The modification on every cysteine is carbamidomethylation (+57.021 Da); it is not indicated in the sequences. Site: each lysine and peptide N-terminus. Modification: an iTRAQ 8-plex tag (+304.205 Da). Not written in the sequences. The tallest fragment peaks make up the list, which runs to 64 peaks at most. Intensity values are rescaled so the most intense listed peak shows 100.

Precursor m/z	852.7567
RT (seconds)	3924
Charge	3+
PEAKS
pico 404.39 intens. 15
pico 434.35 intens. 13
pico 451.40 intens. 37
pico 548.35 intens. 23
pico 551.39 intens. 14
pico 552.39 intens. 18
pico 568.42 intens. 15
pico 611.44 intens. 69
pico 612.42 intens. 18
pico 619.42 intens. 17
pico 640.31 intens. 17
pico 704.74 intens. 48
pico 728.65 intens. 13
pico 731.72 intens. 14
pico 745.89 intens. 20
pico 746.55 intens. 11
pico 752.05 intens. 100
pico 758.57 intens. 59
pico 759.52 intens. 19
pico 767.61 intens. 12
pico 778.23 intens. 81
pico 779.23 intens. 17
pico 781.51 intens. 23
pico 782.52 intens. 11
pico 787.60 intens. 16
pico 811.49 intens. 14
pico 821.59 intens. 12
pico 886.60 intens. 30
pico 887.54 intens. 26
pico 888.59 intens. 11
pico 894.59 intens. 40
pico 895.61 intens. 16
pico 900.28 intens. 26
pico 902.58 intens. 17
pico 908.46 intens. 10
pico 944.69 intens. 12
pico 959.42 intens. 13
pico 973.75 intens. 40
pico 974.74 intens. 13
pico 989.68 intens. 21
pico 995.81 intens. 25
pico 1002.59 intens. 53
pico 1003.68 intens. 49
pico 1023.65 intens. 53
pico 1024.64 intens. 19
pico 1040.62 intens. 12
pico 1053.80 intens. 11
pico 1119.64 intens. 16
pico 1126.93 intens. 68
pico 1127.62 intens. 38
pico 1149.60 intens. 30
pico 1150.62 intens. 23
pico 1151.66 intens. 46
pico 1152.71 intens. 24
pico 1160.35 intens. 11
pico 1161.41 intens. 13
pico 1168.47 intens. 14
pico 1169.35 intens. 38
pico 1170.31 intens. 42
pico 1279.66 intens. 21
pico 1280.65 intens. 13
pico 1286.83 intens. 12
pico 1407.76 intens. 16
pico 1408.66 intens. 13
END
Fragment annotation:
451.40: y1+
611.44: y2+
758.57: y3+
887.54: y4+
1002.59: y5+
1149.60: y6+
767.61: y9++
404.39: b1+
551.39: b2+
781.51: b4+
894.59: b5+
1023.65: b6+
1151.66: b7+
1279.66: b8+
640.31: b8++
1407.76: b9+
704.74: b9++
778.23: b10++
900.28: b12++
973.75: b13++
1053.80: b14++
434.35: y1-NH3+
612.42: y2+ iso1
759.52: y3+ iso1
782.52: b4+ iso1
895.61: b5+ iso1
1024.64: b6+ iso1
1150.62: y6+ iso1
1152.71: b7+ iso1
1280.65: b8+ iso1
1408.66: b9+ iso1
Proposed sequence: VM[Oxidation]TELEQQQFDEFCK
Probability correct: 0.99
Elemental formula: C97[13C]14H174N26[15N]2O36S2
Calculated monoisotopic mass: 2555.2497 Da
Error: -0.6 ppm
Matched intensity: 55%
Bonds covered: 13 of 14
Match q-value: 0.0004
Neutral mass: 2555.248 Da
Stretches of unproven order: T3-E4

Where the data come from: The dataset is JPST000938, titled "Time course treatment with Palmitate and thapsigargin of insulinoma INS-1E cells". Species sampled: Rattus rattus. Recorded for this sample: material: INS-1E insulinoma cells; strain: INS-1E. Digestion: trypsin. Fragmentation was carried out by CID, with LTQ Orbitrap Velos as the instrument. Fragment masses are of low resolution, good to about 0.5 m/z.